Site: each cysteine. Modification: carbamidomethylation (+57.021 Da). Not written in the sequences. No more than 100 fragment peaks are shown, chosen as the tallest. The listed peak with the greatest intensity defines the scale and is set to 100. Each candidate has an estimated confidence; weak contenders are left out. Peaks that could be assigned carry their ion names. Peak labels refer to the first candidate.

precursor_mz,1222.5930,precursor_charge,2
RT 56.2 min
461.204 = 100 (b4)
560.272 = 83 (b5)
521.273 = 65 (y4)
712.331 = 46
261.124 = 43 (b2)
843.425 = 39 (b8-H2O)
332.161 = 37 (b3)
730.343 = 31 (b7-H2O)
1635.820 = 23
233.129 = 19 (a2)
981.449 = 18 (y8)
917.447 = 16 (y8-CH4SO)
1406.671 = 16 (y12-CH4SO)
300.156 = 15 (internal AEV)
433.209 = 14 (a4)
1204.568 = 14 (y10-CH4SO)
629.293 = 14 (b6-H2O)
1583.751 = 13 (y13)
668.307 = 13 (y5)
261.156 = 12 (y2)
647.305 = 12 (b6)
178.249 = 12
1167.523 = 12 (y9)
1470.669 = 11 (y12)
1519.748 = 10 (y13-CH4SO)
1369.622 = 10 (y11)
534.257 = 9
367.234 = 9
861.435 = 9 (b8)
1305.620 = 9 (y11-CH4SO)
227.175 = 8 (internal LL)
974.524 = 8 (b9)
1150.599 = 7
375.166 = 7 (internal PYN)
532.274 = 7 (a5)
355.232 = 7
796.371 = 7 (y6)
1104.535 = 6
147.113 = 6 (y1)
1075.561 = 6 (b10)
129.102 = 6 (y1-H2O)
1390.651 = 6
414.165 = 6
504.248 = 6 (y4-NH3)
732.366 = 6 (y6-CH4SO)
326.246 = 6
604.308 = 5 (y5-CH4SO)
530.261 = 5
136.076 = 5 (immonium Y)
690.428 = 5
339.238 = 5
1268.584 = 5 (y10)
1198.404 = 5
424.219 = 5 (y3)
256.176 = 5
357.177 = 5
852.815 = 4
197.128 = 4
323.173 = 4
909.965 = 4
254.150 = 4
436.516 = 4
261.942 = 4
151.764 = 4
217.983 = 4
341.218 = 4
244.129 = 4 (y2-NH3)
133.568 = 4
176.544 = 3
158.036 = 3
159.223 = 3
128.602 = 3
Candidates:
  (+26.02)-YAAEVSTLLTTTWGQQM(+15.99)PYNK	0.90
PTMs: an acetaldehyde adduct on the N-terminus and oxidation on M17
Error: -0.6 ppm
Backbone bonds with an ion: 17 of 20

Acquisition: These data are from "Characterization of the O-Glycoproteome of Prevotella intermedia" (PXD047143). Sample: Prevotella intermedia ATCC 25611 = DSM 20706. For digestion, trypsin was used. Instrument of acquisition: Orbitrap Fusion Lumos.